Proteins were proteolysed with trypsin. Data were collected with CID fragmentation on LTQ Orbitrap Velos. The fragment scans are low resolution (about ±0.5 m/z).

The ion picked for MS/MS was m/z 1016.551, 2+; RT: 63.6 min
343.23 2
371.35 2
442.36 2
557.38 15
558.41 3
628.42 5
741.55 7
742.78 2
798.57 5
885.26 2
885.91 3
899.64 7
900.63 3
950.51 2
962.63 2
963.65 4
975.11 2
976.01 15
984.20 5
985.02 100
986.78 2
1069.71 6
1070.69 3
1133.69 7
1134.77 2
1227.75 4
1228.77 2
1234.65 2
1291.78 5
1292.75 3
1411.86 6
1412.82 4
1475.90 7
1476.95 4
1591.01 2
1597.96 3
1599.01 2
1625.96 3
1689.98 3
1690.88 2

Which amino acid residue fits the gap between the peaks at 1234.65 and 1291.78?
The match is glycine (G): gap 57.13, residue mass 57.02.

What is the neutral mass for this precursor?
That works out to 2031.087 Da: (m/z − 1.00728) × 2.

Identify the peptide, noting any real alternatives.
{"[TMT6plex]-IVDALGTPQLSTGDM[Oxidation]LR": 0.99}

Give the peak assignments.
| m/z | ion |
|---|---|
| 1133.69 | y10 |
| 1234.65 | y11 |
| 1291.78 | y12 |
| 1475.90 | y14 |
| 1689.98 | y16 |
| 442.36 | b2 |
| 557.38 | b3 |
| 628.42 | b4 |
| 741.55 | b5 |
| 798.57 | b6 |
| 899.64 | b7 |
| 1597.96 | b14 |
| 558.41 | b3 iso1 |
| 900.63 | b7 iso1 |
| 1134.77 | y10 iso1 |
| 1292.75 | y12 iso1 |
| 1476.95 | y14 iso1 |
| 1599.01 | b14 iso1 |
| 1690.88 | y16 iso1 |

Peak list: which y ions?
y10, y11, y12, y14 and y16.